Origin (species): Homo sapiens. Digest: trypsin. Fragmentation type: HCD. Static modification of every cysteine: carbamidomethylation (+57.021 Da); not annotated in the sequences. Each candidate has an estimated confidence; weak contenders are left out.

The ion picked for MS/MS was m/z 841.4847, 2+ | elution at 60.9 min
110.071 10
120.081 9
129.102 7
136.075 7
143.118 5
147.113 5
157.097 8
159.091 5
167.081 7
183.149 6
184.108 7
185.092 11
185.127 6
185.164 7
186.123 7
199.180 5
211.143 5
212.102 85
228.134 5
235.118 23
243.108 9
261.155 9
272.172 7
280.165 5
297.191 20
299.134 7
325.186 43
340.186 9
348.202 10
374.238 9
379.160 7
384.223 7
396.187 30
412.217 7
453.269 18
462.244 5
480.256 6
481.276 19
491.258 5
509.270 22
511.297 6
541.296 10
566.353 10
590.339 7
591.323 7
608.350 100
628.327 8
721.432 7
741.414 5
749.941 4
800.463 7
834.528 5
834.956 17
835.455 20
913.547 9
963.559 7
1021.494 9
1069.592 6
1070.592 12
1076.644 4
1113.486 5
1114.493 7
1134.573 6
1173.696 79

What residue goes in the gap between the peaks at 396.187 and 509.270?
A difference of 113.083 is observed; it matches leucine or isoleucine (L/I), residue mass 113.084.

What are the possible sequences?
1. PSPNIPIELIPHINK, probability 99%

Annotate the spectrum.
147.113  y1
261.155  y2
374.238  y3
511.297  y4
608.350  y5
721.432  y6
963.559  y8
1076.644  y9
1173.696  y10
185.092  b2
396.187  b4
509.270  b5
129.102  y1-H2O
591.323  y5-NH3
167.081  b2-H2O
379.160  b4-NH3
491.258  b5-H2O
157.097  a2
481.276  a5
183.149  internal-IP-CO
184.108  internal-PN-CO
211.143  internal-IP
212.102  internal-PN
228.134  internal-NI
235.118  internal-PH
299.134  internal-SPN
325.186  internal-PNI
340.186  internal-PIE
348.202  internal-IPH
412.217  internal-SPNI
453.269  internal-IPIE
462.244  internal-PHIN
566.353  internal-PIELI
110.071  Imm-H